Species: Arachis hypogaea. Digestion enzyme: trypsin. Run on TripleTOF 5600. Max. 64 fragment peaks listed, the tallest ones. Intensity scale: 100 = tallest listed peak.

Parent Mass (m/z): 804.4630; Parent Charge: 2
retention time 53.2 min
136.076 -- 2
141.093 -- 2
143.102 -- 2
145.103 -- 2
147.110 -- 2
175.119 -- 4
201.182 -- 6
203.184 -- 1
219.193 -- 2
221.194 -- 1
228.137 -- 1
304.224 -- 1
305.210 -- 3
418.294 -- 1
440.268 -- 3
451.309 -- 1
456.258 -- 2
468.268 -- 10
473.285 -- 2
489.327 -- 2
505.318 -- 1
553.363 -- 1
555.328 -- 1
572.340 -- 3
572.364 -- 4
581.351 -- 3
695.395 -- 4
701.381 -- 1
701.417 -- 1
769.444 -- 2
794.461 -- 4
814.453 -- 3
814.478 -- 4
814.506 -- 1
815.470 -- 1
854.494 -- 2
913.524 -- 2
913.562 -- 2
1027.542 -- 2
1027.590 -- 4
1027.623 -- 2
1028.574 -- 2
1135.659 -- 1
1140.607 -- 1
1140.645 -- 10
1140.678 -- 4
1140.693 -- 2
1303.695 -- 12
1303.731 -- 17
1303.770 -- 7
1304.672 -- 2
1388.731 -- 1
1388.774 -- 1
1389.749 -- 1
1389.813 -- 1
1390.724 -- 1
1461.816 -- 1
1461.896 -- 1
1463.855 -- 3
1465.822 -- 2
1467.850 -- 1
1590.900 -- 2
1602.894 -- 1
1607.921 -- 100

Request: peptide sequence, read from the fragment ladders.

The precursor sits at m/z 804.4630 with charge 2+, so the neutral mass is 1606.911 Da.

From a start of water plus a proton (19.018), the y ions read from the C-terminal end:
y1 175.119: +156.101 = R
y(n) 473.285: +298.166 = a gap that this step does not resolve
y(n) 572.340: +99.055 = V
y(n) 701.381: +129.041 = E
y(n) 814.478: +113.097 = L/I
y(n) 913.562: +99.084 = V
y(n) 1027.590: +114.028 = N
y(n) 1140.678: +113.088 = L/I
From the last y ion to the intact peptide (MH+): 467.24 = Y with the terminal +304.21

In the b series, reading runs from the N-terminus and begins at a proton (1.007):
b1 468.268: +467.261 = Y with the terminal +304.21
b2 581.351: +113.083 = L/I
b3 695.395: +114.044 = N
b4 794.461: +99.066 = V
b(n) 1135.659: +341.198 = a gap that this step does not resolve

That gives [iTRAQ8plex]-YLNVLEV[298.166 Da]R; these steps do not settle the rest. Each L may be isoleucine.

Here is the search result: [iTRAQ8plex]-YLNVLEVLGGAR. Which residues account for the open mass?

LGGA accounts for the 298.166 gap (calc. 298.164).
Calculated mass 1606.935 Da; observed 1606.911 Da.

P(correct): 0.99
Explained peaks: 136.076 [Imm-Y], 175.119 [y1], 305.210 [whole tag], 456.258 [y5-NH3], 468.268 [b1], 473.285 [y5], 553.363 [a2], 555.328 [y6-NH3], 572.340 [y6], 581.351 [b2], 695.395 [b3], 701.381 [y7], 794.461 [b4], 814.478 [y8], 913.562 [y9], 1027.590 [y10], 1135.659 [b7], 1140.678 [y11], 1607.921 [prec]